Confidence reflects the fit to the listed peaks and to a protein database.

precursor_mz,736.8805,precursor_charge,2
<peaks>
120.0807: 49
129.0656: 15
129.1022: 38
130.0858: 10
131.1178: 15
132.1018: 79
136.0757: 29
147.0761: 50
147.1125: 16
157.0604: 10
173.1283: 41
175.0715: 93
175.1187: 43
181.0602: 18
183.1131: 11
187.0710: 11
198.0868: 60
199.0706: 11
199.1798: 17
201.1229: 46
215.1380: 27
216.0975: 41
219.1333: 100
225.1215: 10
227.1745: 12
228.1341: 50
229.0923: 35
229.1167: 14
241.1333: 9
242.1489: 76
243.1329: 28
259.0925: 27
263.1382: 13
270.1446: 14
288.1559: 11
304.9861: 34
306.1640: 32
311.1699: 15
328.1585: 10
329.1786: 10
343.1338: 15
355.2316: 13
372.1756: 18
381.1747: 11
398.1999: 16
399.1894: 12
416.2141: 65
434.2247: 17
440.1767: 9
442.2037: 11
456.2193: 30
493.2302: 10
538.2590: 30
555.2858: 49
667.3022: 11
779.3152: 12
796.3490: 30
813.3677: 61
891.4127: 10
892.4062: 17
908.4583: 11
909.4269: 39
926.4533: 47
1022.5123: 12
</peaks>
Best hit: LNNNVEELLQSSL (confidence 99%)
Elemental formula: C62H105N17O24; Calculated monoisotopic mass: 1471.7518 Da; Error: -3.7 ppm; Matched intensity: 73%; From protein: Acrosin-binding protein (Acrbp, Q3V140); Taxon: Mus musculus; Cleavage: one end was not made by the enzyme
Peaks accounted for:
<peaks>
120.0807: 49 "?"
129.0656: 15 "?"
129.1022: 38 "?"
130.0858: 10 "?"
131.1178: 15 "?"
132.1018: 79 "y1"
136.0757: 29 "?"
147.0761: 50 "internal SS-CO"
147.1125: 16 "?"
157.0604: 10 "internal SS-H2O"
173.1283: 41 "?"
175.0715: 93 "internal SS"
175.1187: 43 "?"
181.0602: 18 "?"
183.1131: 11 "?"
187.0710: 11 "?"
198.0868: 60 "internal QS-H2O"
199.0706: 11 "?"
199.1798: 17 "internal LL-CO"
201.1229: 46 "y2-H2O"
215.1380: 27 "internal EL-CO"
216.0975: 41 "internal QS"
219.1333: 100 "y2"
225.1215: 10 "internal EL-H2O"
227.1745: 12 "internal LL"
228.1341: 50 "b2"
229.0923: 35 "internal NN"
229.1167: 14 "internal VE"
241.1333: 9 "?"
242.1489: 76 "internal LQ"
243.1329: 28 "internal EL"
259.0925: 27 "internal EE"
263.1382: 13 "?"
270.1446: 14 "?"
288.1559: 11 "y3-H2O"
304.9861: 34 "?"
306.1640: 32 "y3"
311.1699: 15 "internal LQS-H2O"
328.1585: 10 "internal NNV"
329.1786: 10 "internal LQS"
343.1338: 15 "internal NNN"
355.2316: 13 "internal LLQ"
372.1756: 18 "internal EEL"
381.1747: 11 "?"
398.1999: 16 "?"
399.1894: 12 "?"
416.2141: 65 "y4-H2O"
434.2247: 17 "y4"
440.1767: 9 "?"
442.2037: 11 "internal NNNV"
456.2193: 30 "b4"
493.2302: 10 "?"
538.2590: 30 "b5-NH3"
555.2858: 49 "b5"
667.3022: 11 "b6-NH3"
779.3152: 12 "?"
796.3490: 30 "b7-NH3"
813.3677: 61 "b7"
891.4127: 10 "?"
892.4062: 17 "?"
908.4583: 11 "?"
909.4269: 39 "b8-NH3"
926.4533: 47 "b8"
1022.5123: 12 "b9-NH3"
</peaks>

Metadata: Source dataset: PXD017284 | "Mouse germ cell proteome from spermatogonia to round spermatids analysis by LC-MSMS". The sample is from Mus musculus. Digestion was done with trypsin. Instrument: Q Exactive HF; fragmentation: HCD.